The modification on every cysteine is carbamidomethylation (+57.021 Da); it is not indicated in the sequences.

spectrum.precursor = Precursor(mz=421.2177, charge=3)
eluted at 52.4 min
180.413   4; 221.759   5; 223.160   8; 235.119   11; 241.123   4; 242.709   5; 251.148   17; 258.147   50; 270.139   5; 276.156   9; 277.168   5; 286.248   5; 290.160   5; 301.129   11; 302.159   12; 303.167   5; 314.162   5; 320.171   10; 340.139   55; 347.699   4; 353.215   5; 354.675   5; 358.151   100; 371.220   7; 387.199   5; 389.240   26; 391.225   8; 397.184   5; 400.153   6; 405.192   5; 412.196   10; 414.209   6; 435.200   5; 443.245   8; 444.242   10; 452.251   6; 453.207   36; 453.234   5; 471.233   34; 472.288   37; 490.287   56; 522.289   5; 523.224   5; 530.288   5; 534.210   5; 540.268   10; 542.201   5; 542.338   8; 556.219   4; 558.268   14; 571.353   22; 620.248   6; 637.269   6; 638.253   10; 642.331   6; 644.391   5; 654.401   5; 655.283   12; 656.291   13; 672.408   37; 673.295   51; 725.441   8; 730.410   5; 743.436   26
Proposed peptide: GYHLSDVTLEK, probability 99%
Modified residues: none
Formula: C56H88N14O19
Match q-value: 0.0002
Source protein: Protein vip1 (vip1, P87216)
Protein positions: 111-121
Observed mass: 1260.631 Da
Assigned peaks:
251.15: int HL
258.15: y2-18
276.16: y2
301.13: int YH
340.14: b3-18
358.15: b3
389.24: y3
444.24: y8-17^2
453.21: int HLSD
471.23: b4
490.29: y4
558.27: b5
571.35: y5-18
655.28: b6-18
673.30: b6

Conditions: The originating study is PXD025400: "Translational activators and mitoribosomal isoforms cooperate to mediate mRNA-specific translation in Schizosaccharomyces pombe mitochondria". The sample under study is from Schizosaccharomyces pombe 927. The sample: material: mitochondria; extract: anti-cMyc immunoprecipitate. The proteins were cleaved with trypsin. Acquisition was done on timsTOF Pro.